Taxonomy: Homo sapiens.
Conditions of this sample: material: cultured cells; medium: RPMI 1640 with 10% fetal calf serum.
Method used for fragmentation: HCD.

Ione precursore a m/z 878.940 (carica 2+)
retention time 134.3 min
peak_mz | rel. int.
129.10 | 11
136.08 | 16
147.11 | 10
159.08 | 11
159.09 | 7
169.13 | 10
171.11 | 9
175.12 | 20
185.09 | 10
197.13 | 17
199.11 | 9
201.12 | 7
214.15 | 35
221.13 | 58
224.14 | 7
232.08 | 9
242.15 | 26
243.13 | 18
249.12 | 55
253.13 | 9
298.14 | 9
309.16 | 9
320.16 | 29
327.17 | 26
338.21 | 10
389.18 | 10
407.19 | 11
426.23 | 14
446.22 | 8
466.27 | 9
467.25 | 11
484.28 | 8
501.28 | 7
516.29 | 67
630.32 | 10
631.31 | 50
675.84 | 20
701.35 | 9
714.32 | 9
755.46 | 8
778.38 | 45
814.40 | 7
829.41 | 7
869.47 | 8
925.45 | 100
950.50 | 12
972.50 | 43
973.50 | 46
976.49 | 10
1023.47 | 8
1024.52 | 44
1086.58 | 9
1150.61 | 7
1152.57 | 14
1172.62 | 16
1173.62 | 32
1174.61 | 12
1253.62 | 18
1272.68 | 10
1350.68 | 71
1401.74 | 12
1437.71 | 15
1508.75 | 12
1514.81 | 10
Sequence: TFASPTQVFFN(deam)GANVR
Confidence: confident, 99%
Elemental formula: C80H117N21O24; Explained intensity: 58%; Bonds covered: 11 of 15; Protein match: ATP synthase F(1) complex subunit delta, mitochondrial (ATP5F1D, P30049); Species: Homo sapiens; Precursor neutral mass: 1755.865 Da; Residues whose order the peaks leave open: T1-F2, G12-V15
Peak identities: internal AS at 159.08; internal PT-CO at 171.11; y1 at 175.12; internal SP at 185.09; internal PT at 199.11; a2 at 221.13; b2 at 249.12; internal PTQ-H2O at 309.16; b3 at 320.16; internal PTQ at 327.17; b4-H2O at 389.18; b4 at 407.19; internal PTQV at 426.23; y5 at 516.29; y6 at 631.31; y12²⁺ at 675.84; y7 at 778.38; y8 at 925.45; y9 at 1024.52; y10 at 1152.57; y11 at 1253.62; y12 at 1350.68; y13 at 1437.71; y14 at 1508.75